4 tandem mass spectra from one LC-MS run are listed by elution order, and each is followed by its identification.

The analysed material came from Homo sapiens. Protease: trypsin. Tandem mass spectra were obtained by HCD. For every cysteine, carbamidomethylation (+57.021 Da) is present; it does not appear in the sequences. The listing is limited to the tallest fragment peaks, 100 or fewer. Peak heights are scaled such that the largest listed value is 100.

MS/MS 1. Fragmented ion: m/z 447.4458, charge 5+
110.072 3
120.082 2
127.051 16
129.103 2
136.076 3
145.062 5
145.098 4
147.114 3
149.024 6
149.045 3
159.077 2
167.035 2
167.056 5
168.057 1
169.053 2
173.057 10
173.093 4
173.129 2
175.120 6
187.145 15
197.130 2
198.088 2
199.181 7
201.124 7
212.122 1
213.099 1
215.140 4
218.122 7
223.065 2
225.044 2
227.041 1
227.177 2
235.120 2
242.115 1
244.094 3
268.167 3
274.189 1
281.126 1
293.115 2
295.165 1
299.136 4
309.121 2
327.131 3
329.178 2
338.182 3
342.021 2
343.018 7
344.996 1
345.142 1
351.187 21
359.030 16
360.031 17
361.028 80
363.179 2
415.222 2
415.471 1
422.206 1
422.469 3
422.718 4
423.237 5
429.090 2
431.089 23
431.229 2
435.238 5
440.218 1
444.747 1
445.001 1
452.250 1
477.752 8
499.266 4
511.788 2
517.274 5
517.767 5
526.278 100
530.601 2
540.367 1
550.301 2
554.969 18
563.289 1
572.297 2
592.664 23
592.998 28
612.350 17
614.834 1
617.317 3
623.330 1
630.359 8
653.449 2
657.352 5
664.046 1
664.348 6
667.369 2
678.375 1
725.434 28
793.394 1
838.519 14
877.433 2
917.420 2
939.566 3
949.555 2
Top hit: GN[Deamidated]ATLLLNLRDPPREHPYR (prob. 0.99)
Calculated monoisotopic mass: 2232.1763 Da
Share of listed intensity explained: 42%
Peak identities: 110.07 imm H | 136.08 imm Y | 145.06 a2 | 173.06 b2 | 175.12 y1 | 218.12 y3^2 | 244.09 b3 | 327.13 b4-H2O | 338.18 y2 | 345.14 b4 | 351.19 y8^3 | 435.24 y3 | 440.22 b5-H2O | 477.75 y7^2 | 499.27 int NLRD | 517.27 y12^3 | 517.77 y8-NH3^2 | 526.28 y8^2 | 554.97 y13^3 | 572.30 y4 | 592.66 y14^3 | 593.00 y14^3+i | 617.32 int PPREH | 630.36 y15^3 | 664.05 y16^3 | 667.37 b7-NH3

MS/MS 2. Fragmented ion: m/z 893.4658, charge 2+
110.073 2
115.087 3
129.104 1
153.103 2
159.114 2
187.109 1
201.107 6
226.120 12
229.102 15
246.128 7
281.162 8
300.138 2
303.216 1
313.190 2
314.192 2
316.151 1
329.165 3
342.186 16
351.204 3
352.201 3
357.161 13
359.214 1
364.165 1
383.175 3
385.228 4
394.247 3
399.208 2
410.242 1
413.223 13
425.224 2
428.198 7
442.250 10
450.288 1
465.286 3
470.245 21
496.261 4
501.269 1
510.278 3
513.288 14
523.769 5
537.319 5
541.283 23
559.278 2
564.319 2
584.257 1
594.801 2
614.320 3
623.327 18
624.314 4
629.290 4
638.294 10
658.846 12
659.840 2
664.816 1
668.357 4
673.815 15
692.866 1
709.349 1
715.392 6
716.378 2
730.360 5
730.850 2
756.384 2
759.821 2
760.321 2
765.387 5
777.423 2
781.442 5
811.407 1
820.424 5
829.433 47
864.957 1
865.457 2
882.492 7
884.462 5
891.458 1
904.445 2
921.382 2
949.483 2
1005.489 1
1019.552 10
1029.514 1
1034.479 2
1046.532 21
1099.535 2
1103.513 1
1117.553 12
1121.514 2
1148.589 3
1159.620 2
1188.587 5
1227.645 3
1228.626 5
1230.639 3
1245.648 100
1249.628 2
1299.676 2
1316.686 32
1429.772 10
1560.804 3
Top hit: GAPMLAPEHTLMSFRK (prob. 0.99)
Calculated monoisotopic mass: 1784.9066 Da
Share of listed intensity explained: 69%
Peak identities: 110.07 imm H | 129.10 y1-H2O | 201.11 int PM-CO | 226.12 b3 | 229.10 int PM | 300.14 int APM | 303.22 y2 | 329.17 a4 | 342.19 int PML | 352.20 int HTL | 357.16 b4 | 364.17 int PEH | 413.22 int APML | 442.25 a5 | 450.29 y3 | 470.25 b5 | 501.27 y8-H2O^2 | 510.28 y8^2 | 513.29 a6 | 537.32 y4 | 541.28 b6 | 614.32 y10-H2O^2 | 623.33 y10^2 | 658.85 y11^2 | 668.36 y5 | 715.39 y12^2 | 781.44 y6 | 811.41 b15-H2O^2 | 829.43 y14^2 | 864.96 y15^2 | 865.46 y7-NH3 | 882.49 y7 | 884.46 parent-H2O^2 | 904.45 b9 | 1005.49 b10 | 1019.55 y8 | 1148.59 y9 | 1227.65 y10-H2O | 1228.63 y10-NH3 | 1245.65 y10 | 1316.69 y11 | 1429.77 y12 | 1560.80 y13

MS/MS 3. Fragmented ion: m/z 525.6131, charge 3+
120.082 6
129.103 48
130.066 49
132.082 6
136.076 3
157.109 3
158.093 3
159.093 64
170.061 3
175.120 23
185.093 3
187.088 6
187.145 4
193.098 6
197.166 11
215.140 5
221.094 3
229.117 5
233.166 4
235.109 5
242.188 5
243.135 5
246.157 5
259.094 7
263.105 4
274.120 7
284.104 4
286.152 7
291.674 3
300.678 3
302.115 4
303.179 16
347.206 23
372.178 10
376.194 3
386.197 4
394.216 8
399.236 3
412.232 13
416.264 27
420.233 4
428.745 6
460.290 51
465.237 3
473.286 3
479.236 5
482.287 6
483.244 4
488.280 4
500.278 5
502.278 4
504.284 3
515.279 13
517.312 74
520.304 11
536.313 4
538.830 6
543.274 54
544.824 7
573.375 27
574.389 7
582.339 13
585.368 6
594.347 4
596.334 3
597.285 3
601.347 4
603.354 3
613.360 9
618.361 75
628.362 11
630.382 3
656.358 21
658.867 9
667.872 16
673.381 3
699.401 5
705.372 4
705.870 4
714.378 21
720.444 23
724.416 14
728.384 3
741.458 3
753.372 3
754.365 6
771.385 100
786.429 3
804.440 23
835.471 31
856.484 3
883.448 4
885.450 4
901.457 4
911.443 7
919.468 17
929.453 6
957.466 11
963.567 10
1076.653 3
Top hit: RPASMLN[Deamidated]WTTLQR (prob. 0.99)
Calculated monoisotopic mass: 1573.8035 Da
Share of listed intensity explained: 50%
Peak identities: 157.11 y1-H2O | 158.09 y1-NH3 | 159.09 imm W | 175.12 y1 | 187.15 int TL-CO | 215.14 int TL | 229.12 int LN[Deamidated] | 274.12 int N[Deamidated]W-CO | 286.15 y2-NH3 | 300.68 y5-H2O^2 | 302.12 int N[Deamidated]W | 303.18 y2 | 386.20 b7^2 | 399.24 y3-NH3 | 412.23 b4 | 416.26 y3 | 479.24 b8^2 | 515.28 a5 | 517.31 y4 | 543.27 b5 | 618.36 y5 | 628.36 a6 | 656.36 b6 | 753.37 b7-H2O | 754.37 b7-NH3 | 771.39 b7 | 786.43 y6-H2O | 804.44 y6 | 901.46 y7-H2O | 919.47 y7 | 957.47 b8

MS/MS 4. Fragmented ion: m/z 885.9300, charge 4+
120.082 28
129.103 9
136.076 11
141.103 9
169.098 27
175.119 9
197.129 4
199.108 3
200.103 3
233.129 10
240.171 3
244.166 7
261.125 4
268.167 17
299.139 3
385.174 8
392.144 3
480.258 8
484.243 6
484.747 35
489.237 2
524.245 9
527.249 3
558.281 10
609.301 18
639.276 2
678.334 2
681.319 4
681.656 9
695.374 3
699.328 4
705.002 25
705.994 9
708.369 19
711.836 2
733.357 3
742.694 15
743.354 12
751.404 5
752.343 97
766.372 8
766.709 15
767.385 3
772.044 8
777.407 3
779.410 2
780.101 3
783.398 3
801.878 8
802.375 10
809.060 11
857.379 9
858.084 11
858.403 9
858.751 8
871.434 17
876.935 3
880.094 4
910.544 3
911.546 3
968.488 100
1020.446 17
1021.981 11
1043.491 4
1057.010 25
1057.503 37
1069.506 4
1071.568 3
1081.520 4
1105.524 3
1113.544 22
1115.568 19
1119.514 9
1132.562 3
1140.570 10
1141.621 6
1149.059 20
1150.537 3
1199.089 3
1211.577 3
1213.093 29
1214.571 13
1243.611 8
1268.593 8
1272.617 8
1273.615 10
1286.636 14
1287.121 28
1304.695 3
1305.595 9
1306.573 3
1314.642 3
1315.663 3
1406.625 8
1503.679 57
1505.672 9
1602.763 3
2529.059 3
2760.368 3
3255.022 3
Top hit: KQEDDRDGLLAEREQEEAIAQFPYVEFTGR isolated at M+1 (prob. 0.90)
Calculated monoisotopic mass: 3538.6965 Da
Share of listed intensity explained: 48%
Peak identities: 120.08 imm F | 136.08 imm Y | 175.12 y1 | 200.10 int AQ | 233.13 int PY-CO | 261.13 int PY | 480.26 y4 | 484.75 y8^2 | 489.24 int PYVE | 558.28 y9^2 | 609.30 y5 | 681.32 b17^3 | 681.66 b17^3+i | 705.00 b18^3 | 708.37 y6 | 742.69 b19^3 | 766.37 b20^3 | 766.71 b20^3+i | 809.06 b21^3 | 858.08 b22^3 | 871.43 y7 | 968.49 y8 | 1057.01 b18^2 | 1057.50 b9 | 1113.54 b19^2 | 1115.57 y9 | 1149.06 b20^2 | 1213.09 b21^2 | 1243.61 y10 | 1286.64 b22^2 | 1314.64 y11